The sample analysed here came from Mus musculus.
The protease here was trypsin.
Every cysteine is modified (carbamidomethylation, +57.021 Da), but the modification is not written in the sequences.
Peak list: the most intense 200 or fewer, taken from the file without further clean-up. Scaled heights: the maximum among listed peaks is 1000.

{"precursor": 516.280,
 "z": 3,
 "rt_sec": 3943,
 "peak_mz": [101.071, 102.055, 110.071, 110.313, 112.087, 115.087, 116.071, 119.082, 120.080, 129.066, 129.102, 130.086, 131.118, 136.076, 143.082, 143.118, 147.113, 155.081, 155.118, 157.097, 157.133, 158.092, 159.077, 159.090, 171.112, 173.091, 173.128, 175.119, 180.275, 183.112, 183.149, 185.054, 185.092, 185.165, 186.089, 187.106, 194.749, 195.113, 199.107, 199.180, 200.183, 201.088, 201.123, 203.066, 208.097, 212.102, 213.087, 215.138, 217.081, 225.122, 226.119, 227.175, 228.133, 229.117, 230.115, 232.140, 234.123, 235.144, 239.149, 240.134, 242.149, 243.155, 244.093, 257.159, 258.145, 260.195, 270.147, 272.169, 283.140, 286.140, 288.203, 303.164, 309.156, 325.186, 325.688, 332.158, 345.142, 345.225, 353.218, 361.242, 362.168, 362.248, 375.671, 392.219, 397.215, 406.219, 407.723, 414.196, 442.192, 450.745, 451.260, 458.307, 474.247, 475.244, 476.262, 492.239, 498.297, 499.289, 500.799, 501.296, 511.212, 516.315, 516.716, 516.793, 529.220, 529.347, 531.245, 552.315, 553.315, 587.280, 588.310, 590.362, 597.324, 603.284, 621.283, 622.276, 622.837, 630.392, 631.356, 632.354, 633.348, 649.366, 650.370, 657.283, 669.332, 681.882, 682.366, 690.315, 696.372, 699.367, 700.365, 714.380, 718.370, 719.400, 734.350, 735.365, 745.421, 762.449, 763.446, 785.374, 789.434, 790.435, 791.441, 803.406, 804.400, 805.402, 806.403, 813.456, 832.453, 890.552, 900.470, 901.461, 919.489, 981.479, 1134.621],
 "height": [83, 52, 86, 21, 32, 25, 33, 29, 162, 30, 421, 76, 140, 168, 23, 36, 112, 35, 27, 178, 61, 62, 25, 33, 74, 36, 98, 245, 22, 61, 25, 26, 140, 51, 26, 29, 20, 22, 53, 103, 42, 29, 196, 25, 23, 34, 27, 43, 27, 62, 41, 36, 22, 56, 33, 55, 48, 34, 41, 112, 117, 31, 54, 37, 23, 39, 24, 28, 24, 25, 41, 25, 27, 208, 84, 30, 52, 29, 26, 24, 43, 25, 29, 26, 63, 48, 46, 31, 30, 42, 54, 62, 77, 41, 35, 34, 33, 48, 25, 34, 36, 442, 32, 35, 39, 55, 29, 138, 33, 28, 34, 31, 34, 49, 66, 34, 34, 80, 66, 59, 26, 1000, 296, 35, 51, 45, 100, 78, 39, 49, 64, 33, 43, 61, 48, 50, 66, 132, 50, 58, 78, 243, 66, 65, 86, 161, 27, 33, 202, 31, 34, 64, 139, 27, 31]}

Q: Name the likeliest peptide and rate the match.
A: SPTQDQKLPTYLR
P(correct): 99%

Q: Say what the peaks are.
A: 175.12 -> y1, 288.20 -> y2, 451.26 -> y3, 552.32 -> y4, 649.37 -> y5, 325.19 -> y5^2, 762.45 -> y6, 890.55 -> y7, 631.36 -> y10^2, 185.09 -> b2, 286.14 -> b3, 414.20 -> b4, 529.22 -> b5, 657.28 -> b6, 785.37 -> b7, 158.09 -> y1-NH3, 745.42 -> y6-NH3, 500.80 -> y8-H2O^2, 501.30 -> y8-NH3^2, 622.84 -> y10-NH3^2, 511.21 -> b5-H2O, 157.10 -> a2, 258.15 -> a3, 345.14 -> int(TQD), 362.17 -> int(PTY), 442.19 -> int(PTQD), 101.07 -> Q immonium, 112.09 -> R-NH3 immonium, 136.08 -> Y immonium, 325.69 -> y5^2 M+1, 553.32 -> y4 M+1, 650.37 -> y5 M+1, 763.45 -> y6 M+1

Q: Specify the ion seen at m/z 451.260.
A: The ion y3 gives the peak at m/z 451.260; it corresponds to the last 3 residues (YLR), charge 1+.

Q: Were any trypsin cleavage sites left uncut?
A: Cleavage did not occur after K7; the total is 1.

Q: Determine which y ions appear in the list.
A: y1, y2, y3, y4, y5, y6, y7 and y10.

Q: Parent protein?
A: Adhesion G protein-coupled receptor F5 (Adgrf5, G5E8Q8), residues 737 to 749.